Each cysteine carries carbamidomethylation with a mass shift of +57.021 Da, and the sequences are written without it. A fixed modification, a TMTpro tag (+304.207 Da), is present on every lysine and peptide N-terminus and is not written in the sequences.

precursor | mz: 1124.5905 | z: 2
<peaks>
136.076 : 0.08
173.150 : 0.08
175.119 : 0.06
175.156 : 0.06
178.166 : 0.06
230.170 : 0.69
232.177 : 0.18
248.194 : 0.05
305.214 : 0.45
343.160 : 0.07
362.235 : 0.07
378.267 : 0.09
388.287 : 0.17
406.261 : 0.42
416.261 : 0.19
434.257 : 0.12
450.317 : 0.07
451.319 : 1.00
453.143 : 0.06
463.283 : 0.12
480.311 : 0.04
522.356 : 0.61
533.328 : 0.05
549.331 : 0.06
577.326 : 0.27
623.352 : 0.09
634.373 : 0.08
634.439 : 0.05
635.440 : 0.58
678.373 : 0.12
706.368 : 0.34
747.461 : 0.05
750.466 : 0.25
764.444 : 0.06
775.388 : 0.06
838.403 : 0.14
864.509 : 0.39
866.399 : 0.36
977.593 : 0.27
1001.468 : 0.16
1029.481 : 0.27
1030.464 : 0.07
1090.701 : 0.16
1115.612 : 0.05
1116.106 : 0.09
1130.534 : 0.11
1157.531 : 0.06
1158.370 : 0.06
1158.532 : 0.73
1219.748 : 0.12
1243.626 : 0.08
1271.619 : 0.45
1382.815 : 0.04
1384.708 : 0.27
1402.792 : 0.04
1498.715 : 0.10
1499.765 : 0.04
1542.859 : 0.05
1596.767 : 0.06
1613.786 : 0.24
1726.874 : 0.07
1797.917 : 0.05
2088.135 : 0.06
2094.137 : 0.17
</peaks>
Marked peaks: 136.076 [imm. Y] | 305.214 [tag ion] | 343.160 [internal LND] | 378.267 [a1] | 406.261 [b1] | 451.319 [y1] | 453.143 [internal ECY] | 463.283 [b2] | 522.356 [y2] | 549.331 [a3] | 577.326 [b3] | 635.440 [y3] | 678.373 [a4] | 706.368 [b4] | 750.466 [y4] | 838.403 [a5] | 864.509 [y5] | 866.399 [b5] | 977.593 [y6] | 1498.715 [b10]
Interpretation: TGNECYELLNDLAK
ID confidence: 99%
Bonds covered: 11 of 13
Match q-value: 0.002
Residues the ladder does not order: Y6-L8

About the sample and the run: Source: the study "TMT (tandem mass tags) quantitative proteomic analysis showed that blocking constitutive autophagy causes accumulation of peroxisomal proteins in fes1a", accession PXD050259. Sample organism: Arabidopsis thaliana. The sample: material: seedlings; medium: MS solid medium. The sample was digested using trypsin. How were the spectra acquired? On Q Exactive HF, using HCD.